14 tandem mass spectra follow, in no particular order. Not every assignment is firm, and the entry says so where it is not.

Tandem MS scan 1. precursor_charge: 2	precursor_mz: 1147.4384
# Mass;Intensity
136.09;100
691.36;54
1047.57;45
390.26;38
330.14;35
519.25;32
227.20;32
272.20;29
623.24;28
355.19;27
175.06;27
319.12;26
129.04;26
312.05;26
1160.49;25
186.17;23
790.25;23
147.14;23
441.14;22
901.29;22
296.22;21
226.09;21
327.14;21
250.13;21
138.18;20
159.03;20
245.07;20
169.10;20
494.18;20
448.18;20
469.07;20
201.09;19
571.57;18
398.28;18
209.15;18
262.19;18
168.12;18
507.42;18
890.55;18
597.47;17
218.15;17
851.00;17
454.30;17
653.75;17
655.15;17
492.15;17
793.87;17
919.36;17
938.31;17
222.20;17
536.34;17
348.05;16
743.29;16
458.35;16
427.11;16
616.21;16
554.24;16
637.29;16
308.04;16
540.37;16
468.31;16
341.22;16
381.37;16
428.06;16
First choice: DSLT(ph)S(ph)PEDELGAEVGDEAGDK (70%); DS(ph)LTS(ph)PEDELGAEVGDEAGDK (20%)
These differ only in where the modification sits.
Peak identities for the first candidate: 129.04 (y1-H2O), 147.14 (y1), 175.06 (a2), 245.07 (y2-NH3), 262.19 (y2), 319.12 (y3), 390.26 (y4), 519.25 (y5), 616.21 (y6-H2O), 691.36 (y7), 743.29 (b6-H2O), 790.25 (y8), 919.36 (y9), 1047.57 (y11), 1160.49 (y12)

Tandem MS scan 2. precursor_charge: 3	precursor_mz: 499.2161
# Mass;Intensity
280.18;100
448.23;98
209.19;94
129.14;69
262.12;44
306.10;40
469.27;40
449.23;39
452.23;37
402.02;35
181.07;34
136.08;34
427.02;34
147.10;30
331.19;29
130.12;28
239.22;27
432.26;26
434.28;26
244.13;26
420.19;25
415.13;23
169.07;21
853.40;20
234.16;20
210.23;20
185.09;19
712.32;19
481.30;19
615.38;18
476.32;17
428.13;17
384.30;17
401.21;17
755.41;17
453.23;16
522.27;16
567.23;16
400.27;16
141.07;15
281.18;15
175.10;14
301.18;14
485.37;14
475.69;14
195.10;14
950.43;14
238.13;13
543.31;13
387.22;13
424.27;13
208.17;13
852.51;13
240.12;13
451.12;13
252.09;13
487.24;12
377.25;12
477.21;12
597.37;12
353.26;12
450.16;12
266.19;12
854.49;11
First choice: HAAPAPS(ph)AKSS(ph)PSK (80%); HAAPAPS(ph)AKS(ph)SPSK (15%)
These differ only in where the modification sits.
Peak identities for the first candidate: 129.14 (y1-H2O), 147.10 (y1), 181.07 (a2), 209.19 (b2), 234.16 (y2), 252.09 (a3), 262.12 (b3-H2O or y7+++), 280.18 (b3), 331.19 (y3), 377.25 (b4), 400.27 (y4-H3PO4), 448.23 (b5), 449.23 (b5 iso1), 476.32 (y8++), 487.24 (y5-H3PO4), 567.23 (y5-H2O), 615.38 (y6-H3PO4), 712.32 (b7), 853.40 (y8-H3PO4), 854.49 (y8-H3PO4 iso1), 950.43 (y9-H3PO4)

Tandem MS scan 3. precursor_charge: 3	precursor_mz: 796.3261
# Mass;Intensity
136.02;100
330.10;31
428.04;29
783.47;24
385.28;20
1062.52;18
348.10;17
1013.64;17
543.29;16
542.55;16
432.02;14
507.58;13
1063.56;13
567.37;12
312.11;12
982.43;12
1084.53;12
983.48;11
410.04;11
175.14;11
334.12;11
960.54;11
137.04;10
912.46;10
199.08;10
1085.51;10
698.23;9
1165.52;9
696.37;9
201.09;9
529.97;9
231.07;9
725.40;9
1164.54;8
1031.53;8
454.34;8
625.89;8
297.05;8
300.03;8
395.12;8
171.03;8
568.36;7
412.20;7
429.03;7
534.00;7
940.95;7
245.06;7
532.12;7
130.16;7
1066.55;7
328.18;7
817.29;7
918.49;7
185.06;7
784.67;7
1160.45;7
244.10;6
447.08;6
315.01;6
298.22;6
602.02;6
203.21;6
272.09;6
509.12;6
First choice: STEESLS(ph)EDAFTESELS(ph)PIR (40%); S(ph)TEESLSEDAFTESELS(ph)PIR (20%); STEES(ph)LSEDAFTESELS(ph)PIR (20%); ST(ph)EESLSEDAFTESELS(ph)PIR (15%)
These differ only in where the modification sits.
Peak identities for the first candidate: 171.03 (b2-H2O), 175.14 (y1), 300.03 (b3-H2O), 385.28 (y3), 447.08 (b4), 454.34 (y4-H3PO4), 567.37 (y5-H3PO4), 696.37 (y6-H3PO4), 783.47 (y7-H3PO4), 784.67 (y7-H3PO4 iso1), 912.46 (y8-H3PO4), 1013.64 (y9-H3PO4), 1031.53 (b10-H3PO4), 1160.45 (y10-H3PO4)

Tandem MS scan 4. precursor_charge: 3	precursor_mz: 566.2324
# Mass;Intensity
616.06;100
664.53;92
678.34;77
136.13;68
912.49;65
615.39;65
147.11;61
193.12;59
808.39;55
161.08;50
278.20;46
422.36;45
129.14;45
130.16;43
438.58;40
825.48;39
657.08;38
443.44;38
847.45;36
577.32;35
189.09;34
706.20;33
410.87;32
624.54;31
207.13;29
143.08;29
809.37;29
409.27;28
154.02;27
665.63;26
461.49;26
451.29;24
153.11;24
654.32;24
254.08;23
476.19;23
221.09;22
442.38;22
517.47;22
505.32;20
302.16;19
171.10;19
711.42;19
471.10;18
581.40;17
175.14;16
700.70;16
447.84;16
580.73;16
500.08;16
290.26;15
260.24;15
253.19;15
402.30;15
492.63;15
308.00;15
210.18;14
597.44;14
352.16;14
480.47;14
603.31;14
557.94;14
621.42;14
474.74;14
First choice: TST(ph)PVRS(ph)PGGSTMMK (75%); TS(ph)TPVRS(ph)PGGSTMMK (10%); T(ph)STPVRS(ph)PGGSTMMK (10%)
These differ only in where the modification sits.
Peak identities for the first candidate: 129.14 (y1-H2O), 147.11 (y1), 161.08 (a2), 171.10 (b2-H2O), 189.09 (b2), 260.24 (y2-H2O), 278.20 (y2), 352.16 (b3-H2O), 409.27 (y3), 410.87 (y11+++ or y12-H3PO4+++), 443.44 (y12+++), 517.47 (y10-H3PO4++), 597.44 (y5), 616.06 (y11++), 654.32 (y6), 664.53 (y12++), 711.42 (y7), 808.39 (y8), 809.37 (y8 iso1)

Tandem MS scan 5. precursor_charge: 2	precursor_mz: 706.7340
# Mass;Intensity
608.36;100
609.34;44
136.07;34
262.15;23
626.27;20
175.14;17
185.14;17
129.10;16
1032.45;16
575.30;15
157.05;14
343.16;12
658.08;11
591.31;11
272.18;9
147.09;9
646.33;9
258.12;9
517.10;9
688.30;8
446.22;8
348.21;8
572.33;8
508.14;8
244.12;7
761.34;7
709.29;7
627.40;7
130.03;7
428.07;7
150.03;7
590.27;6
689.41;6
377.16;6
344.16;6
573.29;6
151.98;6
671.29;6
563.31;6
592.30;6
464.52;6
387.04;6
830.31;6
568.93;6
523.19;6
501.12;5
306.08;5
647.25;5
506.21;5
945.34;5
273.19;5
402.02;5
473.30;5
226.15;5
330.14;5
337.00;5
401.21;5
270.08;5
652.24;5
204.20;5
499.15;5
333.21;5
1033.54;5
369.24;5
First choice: LASDS(ph)DAES(ph)DSR (90%); LAS(ph)DSDAES(ph)DSR (5%)
These differ only in where the modification sits.
Peak identities for the first candidate: 157.05 (a2 or y1-H2O), 175.14 (y1), 185.14 (b2), 262.15 (y2), 272.18 (b3), 369.24 (b4-H2O), 377.16 (y3), 446.22 (y4-H3PO4), 575.30 (y5-H3PO4), 646.33 (y6-H3PO4), 658.08 (precursor-H3PO4++), 761.34 (y7-H3PO4)

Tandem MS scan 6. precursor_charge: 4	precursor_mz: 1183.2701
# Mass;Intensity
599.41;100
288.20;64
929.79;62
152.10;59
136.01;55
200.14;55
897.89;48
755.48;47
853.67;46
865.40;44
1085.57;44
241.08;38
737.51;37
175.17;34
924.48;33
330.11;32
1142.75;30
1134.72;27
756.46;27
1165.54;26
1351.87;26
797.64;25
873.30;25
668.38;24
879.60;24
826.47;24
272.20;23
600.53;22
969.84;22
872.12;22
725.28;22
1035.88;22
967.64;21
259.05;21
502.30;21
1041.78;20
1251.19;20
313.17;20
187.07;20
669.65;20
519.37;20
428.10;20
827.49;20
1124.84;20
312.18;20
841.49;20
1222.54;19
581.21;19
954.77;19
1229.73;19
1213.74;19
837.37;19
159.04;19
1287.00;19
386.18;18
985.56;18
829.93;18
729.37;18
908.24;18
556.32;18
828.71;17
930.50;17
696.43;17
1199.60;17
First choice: unassigned

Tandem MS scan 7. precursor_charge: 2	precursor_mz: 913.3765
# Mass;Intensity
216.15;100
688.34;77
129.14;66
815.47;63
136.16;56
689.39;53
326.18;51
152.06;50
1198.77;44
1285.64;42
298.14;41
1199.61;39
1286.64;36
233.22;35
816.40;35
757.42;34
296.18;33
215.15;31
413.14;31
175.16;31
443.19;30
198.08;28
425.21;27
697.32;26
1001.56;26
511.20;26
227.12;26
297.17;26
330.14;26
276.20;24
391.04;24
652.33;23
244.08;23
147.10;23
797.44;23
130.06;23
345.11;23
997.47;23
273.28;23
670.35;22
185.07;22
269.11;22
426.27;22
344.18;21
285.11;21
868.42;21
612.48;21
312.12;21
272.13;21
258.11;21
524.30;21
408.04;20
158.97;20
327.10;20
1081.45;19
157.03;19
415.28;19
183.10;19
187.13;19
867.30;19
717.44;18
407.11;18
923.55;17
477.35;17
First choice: GASQVSPSEQS(ph)PEADEK (95%)
Peak identities: 129.14 (b2), 147.10 (y1), 198.08 (b3-H2O), 216.15 (b3), 258.11 (y2-H2O), 276.20 (y2), 326.18 (b4-H2O), 344.18 (b4), 415.28 (a5), 425.21 (b5-H2O), 443.19 (b5), 670.35 (y6-H2O), 688.34 (y6), 697.32 (b8-NH3), 757.42 (y7-H3PO4), 1285.64 (y12-H3PO4), 1286.64 (y12-H3PO4 iso1)

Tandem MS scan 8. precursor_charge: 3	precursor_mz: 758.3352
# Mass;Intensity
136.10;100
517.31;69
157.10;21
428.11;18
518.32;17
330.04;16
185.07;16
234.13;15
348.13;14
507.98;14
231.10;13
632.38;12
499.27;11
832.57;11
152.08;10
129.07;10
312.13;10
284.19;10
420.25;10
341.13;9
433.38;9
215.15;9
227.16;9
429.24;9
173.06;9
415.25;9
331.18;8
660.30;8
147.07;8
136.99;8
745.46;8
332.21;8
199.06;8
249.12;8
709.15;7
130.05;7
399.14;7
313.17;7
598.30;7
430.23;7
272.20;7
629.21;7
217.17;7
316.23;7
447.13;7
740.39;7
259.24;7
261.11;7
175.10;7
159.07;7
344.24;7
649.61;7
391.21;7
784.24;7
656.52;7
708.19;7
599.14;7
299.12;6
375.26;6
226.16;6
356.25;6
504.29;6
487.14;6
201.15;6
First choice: ALFTLEDGDS(ph)PSQSLDPGESK (70%); ALFTLEDGDSPS(ph)QSLDPGESK (20%)
These differ only in where the modification sits.
Peak identities for the first candidate: 129.07 (y1-H2O), 147.07 (y1), 157.10 (a2), 185.07 (b2), 234.13 (y2), 415.25 (b4-H2O), 420.25 (y4), 433.38 (b4), 499.27 (y5-H2O), 517.31 (y5), 518.32 (y5 iso1), 632.38 (y6), 656.52 (y12++), 745.46 (y7), 832.57 (y8)

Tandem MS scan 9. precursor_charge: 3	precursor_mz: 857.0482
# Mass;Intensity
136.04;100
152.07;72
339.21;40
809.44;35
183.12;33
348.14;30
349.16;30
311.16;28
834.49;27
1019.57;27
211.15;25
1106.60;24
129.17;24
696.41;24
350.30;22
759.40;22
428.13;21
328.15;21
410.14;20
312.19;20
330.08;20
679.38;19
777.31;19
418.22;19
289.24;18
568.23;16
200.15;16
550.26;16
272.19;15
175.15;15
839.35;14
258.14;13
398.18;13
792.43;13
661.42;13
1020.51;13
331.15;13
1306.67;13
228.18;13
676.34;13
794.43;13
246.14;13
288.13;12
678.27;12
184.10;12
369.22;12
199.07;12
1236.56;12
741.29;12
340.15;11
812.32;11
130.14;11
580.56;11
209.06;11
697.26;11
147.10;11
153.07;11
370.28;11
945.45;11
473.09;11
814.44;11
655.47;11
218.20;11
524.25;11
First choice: QAQSS(ph)TEIPLQAESGQGTEEEAAK (55%); QAQSST(ph)EIPLQAESGQGTEEEAAK (25%); QAQS(ph)STEIPLQAESGQGTEEEAAK (20%)
These differ only in where the modification sits.
Peak identities for the first candidate: 129.17 (y1-H2O), 147.10 (y1), 183.12 (b2-NH3), 200.15 (b2), 218.20 (y2), 272.19 (y3-NH3), 289.24 (y3), 311.16 (b3-NH3), 328.15 (b3), 398.18 (b4-NH3), 418.22 (y4), 676.34 (y6), 759.40 (y7-H2O), 777.31 (y7), 812.32 (b7), 834.49 (y8), 945.45 (y9-NH3), 1019.57 (y10), 1020.51 (y10 iso1), 1106.60 (y11), 1306.67 (y13)

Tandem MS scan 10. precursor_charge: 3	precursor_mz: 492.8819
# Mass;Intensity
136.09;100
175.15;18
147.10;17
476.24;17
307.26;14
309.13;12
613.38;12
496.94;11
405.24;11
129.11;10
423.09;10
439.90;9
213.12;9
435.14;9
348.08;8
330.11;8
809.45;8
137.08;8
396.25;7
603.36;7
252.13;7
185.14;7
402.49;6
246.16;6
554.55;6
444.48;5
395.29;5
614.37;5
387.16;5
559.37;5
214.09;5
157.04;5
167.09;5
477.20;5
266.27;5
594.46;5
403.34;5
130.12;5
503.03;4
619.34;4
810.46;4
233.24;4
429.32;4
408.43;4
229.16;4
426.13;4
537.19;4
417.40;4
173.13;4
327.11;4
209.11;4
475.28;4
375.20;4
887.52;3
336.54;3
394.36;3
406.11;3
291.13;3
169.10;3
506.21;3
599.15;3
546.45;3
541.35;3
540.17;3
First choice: SSPDNS(ph)PVHGMLR (90%); SS(ph)PDNSPVHGMLR (5%)
These differ only in where the modification sits.
Peak identities for the first candidate: 147.10 (a2), 175.15 (y1), 307.26 (y5++), 387.16 (b4), 405.24 (y7++), 435.14 (y11+++), 439.90 (y8-H3PO4++), 476.24 (y4), 477.20 (y4 iso1), 496.94 (y9-H3PO4++), 546.45 (b11-H3PO4++), 613.38 (y5), 614.37 (y5 iso1), 809.45 (y7), 810.46 (y7 iso1)

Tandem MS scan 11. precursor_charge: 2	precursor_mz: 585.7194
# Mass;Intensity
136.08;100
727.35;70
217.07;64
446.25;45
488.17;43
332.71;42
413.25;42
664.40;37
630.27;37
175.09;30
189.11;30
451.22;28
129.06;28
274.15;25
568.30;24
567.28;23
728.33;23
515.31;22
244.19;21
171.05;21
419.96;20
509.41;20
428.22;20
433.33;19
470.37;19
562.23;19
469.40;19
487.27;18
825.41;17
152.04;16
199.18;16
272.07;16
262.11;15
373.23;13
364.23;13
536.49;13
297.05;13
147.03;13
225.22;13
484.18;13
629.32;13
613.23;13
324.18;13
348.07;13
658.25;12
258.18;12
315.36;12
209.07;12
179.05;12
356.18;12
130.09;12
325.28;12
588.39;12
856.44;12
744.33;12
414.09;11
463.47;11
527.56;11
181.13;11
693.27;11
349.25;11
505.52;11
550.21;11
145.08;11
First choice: TDEPDS(ph)PSSR (95%)
Peak identities: 175.09 (y1), 189.11 (a2), 199.18 (b2-H2O), 217.07 (b2), 244.19 (y2-H2O), 262.11 (y2), 413.25 (y7++), 428.22 (y4-H2O), 446.25 (y4), 515.31 (y5-H3PO4), 613.23 (y5), 630.27 (y6-H3PO4), 727.35 (y7-H3PO4), 825.41 (y7), 856.44 (y8-H3PO4)

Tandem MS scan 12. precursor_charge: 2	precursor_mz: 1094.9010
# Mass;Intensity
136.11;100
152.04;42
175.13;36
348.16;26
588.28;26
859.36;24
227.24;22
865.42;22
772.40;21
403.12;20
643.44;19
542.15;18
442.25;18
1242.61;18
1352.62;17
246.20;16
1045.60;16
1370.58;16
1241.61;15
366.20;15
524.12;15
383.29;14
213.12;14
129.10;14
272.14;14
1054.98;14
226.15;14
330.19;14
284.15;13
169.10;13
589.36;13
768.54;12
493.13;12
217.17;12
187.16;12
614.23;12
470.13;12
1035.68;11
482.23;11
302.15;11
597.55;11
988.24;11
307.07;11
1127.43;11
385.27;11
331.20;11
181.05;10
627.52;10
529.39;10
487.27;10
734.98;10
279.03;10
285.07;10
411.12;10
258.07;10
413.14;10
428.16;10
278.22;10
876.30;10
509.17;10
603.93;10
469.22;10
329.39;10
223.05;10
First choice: ASYDSVEDS(ph)S(ph)ESENSPVAR (20%); AS(ph)YDSVEDS(ph)SESENSPVAR (15%); ASYDS(ph)VEDS(ph)SESENSPVAR (15%); AS(ph)YDSVEDSS(ph)ESENSPVAR (15%)
These differ only in where the modification sits.
Peak identities for the first candidate: 136.11 (imm Y), 175.13 (y1), 246.20 (y2), 442.25 (y4), 524.12 (b5), 529.39 (y5), 643.44 (y6), 734.98 (y13-H3PO4++), 772.40 (y7), 859.36 (y8)

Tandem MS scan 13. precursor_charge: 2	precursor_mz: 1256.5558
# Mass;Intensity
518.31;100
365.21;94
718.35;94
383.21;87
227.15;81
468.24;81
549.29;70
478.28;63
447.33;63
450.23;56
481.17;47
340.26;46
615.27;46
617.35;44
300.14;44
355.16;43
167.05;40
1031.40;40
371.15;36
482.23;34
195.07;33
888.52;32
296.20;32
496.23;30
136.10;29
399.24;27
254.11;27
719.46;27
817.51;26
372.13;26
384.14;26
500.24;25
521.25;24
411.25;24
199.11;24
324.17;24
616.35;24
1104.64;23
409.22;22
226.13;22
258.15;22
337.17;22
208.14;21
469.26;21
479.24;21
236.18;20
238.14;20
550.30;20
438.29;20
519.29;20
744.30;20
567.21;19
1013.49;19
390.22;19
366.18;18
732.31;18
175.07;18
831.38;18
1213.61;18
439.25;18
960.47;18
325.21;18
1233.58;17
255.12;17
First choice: SS(ph)PEIAPSDVTDESEAVTVAGNEK (55%); S(ph)SPEIAPSDVTDESEAVTVAGNEK (20%); SSPEIAPS(ph)DVTDESEAVTVAGNEK (15%); SSPEIAPSDVT(ph)DESEAVTVAGNEK (5%)
These differ only in where the modification sits.
Peak identities for the first candidate: 227.15 (a2), 254.11 (b3-H3PO4), 255.12 (b2), 258.15 (y2-H2O), 324.17 (a3), 383.21 (b4-H3PO4), 384.14 (b4-H3PO4 iso1), 390.22 (y3), 447.33 (y4), 481.17 (b4), 496.23 (b5-H3PO4), 500.24 (y5-H2O), 518.31 (y5), 519.29 (y5 iso1), 567.21 (b6-H3PO4), 617.35 (y6), 718.35 (y7), 719.46 (y7 iso1), 744.30 (b7-H2O), 817.51 (y8), 831.38 (b8-H2O), 888.52 (y9), 1104.64 (y11), 1233.58 (y12)

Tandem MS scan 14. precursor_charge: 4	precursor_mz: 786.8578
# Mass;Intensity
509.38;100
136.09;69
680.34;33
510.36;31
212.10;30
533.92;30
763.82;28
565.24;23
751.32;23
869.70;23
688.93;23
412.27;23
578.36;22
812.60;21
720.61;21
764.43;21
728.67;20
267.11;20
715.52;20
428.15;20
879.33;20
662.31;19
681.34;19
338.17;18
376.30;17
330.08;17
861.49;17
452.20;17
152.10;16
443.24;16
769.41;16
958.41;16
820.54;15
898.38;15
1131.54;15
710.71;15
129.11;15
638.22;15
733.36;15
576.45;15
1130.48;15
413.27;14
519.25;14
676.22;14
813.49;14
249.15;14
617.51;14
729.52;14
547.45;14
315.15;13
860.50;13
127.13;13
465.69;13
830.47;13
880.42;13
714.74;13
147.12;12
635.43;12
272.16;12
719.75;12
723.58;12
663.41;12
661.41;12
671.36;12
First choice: EHANIDAQSGSQAPNPSTTIS(ph)PGKS(ph)PPPAK (60%); EHANIDAQSGSQAPNPSTT(ph)ISPGKS(ph)PPPAK (15%); EHANIDAQSGSQAPNPST(ph)TISPGKS(ph)PPPAK (10%); EHANIDAQSGSQAPNPS(ph)TTISPGKS(ph)PPPAK (10%)
These differ only in where the modification sits.
Peak identities for the first candidate: 129.11 (y1-H2O), 147.12 (y1), 249.15 (b2-H2O), 267.11 (b2), 315.15 (y3), 338.17 (b3), 376.30 (b7++), 412.27 (y4), 452.20 (b4), 509.38 (y5), 510.36 (y5 iso1), 565.24 (b5), 578.36 (y6-H3PO4), 662.31 (b6-H2O), 676.22 (y6), 680.34 (b6), 681.34 (b6 iso1), 715.52 (y14-H3PO4++), 733.36 (b7-H2O), 751.32 (b7), 860.50 (y9-H3PO4), 861.49 (y8), 958.41 (y9)

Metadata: organism=Mus musculus. The peptides were measured on Orbitrap Fusion Lumos. Fragments were measured at unit resolution, so match them within 0.5 m/z.